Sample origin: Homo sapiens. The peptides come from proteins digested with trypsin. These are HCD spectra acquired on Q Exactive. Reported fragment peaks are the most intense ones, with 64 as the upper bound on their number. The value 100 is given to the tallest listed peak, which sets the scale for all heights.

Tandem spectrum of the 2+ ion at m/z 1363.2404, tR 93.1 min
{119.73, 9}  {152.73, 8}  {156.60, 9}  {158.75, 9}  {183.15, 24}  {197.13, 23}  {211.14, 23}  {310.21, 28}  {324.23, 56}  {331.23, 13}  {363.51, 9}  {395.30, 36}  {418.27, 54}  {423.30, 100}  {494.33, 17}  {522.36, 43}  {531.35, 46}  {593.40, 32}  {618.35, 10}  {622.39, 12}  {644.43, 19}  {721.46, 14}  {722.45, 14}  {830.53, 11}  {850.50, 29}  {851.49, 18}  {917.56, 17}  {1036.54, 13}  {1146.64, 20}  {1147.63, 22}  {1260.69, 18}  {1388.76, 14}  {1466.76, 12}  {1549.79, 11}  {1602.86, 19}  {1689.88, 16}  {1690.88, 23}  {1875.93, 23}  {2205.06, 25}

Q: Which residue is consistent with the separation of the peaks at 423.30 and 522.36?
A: Delta = 99.06; match: valine (V) (residue mass 99.07).

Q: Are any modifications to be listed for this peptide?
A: No, none.

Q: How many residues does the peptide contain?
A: Its length is 26 residues.

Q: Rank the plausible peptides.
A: VPILVAQEGESSQQLNDSSVIISALK, high

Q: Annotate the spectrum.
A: 331.23 [y3], 418.27 [y4], 531.35 [y5], 644.43 [y6], 830.53 [y8], 917.56 [y9], 1146.64 [y11], 1602.86 [y15], 1689.88 [y16], 197.13 [b2], 310.21 [b3], 423.30 [b4], 522.36 [b5], 593.40 [b6], 721.46 [b7], 850.50 [b8], 1466.76 [b14], 395.30 [a4], 183.15 [internal PI-CO], 211.14 [internal PI], 324.23 [internal PIL], 494.33 [internal PILVA], 622.39 [internal PILVAQ], 1690.88 [y16 isotope]

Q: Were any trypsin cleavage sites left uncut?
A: None present.